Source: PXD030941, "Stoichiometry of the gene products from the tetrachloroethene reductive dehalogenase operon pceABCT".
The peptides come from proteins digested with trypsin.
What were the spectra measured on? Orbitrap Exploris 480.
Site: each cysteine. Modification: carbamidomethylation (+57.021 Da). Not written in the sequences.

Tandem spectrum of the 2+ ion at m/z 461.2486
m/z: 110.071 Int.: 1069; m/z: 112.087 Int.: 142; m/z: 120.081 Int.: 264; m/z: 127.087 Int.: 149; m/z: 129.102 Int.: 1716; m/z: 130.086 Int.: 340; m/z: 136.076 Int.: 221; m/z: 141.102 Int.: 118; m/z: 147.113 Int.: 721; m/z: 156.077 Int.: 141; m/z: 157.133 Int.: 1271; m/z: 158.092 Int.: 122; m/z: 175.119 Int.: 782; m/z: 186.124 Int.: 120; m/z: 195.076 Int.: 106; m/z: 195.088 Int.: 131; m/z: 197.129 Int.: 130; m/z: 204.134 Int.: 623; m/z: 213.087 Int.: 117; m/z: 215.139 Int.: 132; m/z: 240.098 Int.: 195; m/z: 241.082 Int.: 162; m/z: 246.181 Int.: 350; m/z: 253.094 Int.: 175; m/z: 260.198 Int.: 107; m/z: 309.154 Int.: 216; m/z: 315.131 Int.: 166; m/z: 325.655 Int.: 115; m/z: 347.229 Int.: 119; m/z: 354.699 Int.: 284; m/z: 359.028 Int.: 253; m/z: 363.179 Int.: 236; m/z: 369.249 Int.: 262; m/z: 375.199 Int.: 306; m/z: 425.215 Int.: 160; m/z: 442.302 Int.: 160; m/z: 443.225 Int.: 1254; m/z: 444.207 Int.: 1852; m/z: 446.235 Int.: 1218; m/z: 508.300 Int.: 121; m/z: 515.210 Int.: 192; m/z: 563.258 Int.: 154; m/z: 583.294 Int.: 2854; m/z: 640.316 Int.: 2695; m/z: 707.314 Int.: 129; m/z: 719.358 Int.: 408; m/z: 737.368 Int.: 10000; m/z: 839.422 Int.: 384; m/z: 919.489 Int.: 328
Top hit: ALPGHAAER, 0.99
PTMs: none | Elemental formula: C39H64N14O12 | Calculated mass: 920.4828 Da | Bonds covered: 6 of 8 | Residues the ladder does not order: A1-L2, A7-E8
Peak annotations:
y7 737.368
y5 583.294
y6 640.316
a2 157.133
y4 446.235
immonium H 110.071
y1 175.119
y7-H2O 719.358
y3 375.199
internal PGHA 363.179
internal PGHAAE 563.258
immonium R-NH3 112.087
internal GH 195.088
y1-NH3 158.092